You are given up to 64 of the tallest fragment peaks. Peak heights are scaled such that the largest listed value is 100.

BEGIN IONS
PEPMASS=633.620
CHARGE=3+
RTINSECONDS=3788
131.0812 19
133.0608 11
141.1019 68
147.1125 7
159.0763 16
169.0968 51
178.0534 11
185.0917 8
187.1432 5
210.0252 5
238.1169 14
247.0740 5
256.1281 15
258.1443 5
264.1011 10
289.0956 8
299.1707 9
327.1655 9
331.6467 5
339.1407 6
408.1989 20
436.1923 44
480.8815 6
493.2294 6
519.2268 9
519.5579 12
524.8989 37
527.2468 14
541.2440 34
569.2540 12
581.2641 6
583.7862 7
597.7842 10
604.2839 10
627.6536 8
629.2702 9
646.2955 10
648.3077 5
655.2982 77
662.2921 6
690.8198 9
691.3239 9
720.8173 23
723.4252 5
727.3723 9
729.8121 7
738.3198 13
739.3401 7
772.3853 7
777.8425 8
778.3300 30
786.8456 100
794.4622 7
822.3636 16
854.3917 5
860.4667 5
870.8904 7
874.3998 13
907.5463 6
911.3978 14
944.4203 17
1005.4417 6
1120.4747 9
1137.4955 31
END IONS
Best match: ASPAPGSGHPEGPGAHLDMN
Estimated confidence: very strong
Competing matches: none
Modifications: none
Chemical formula: C79H119N25O28S
Matched intensity: 42%
Protein: Mitochondrial import receptor subunit TOM70 (TOMM70, O94826)
Location: 90-109
Organism: Homo sapiens
Cleavage: one end was not made by the enzyme
Peak identities: 786.8456 is y16 2+, 436.1923 is int(PGSGH), 1137.4955 is y11, 778.3300 is y16-NH3 2+, 131.0812 is a2, 822.3636 is y17 2+, 159.0763 is b2, 256.1281 is b3, 911.3978 is y9, 238.1169 is b3-H2O, 738.3198 is y15 2+, 569.2540 is y11 2+, 133.0608 is y1, 264.1011 is y2, 1120.4747 is y11-NH3, 299.1707 is a4, 629.2702 is y5, 327.1655 is b4, 777.8425 is y16-H2O 2+, 870.8904 is y18 2+, 729.8121 is y15-NH3 2+, 339.1407 is int(GSGH), 247.0740 is y2-NH3

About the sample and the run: The study covers Homo sapiens and Mus musculus. Proteins were digested with trypsin. Spectrometer: Q Exactive.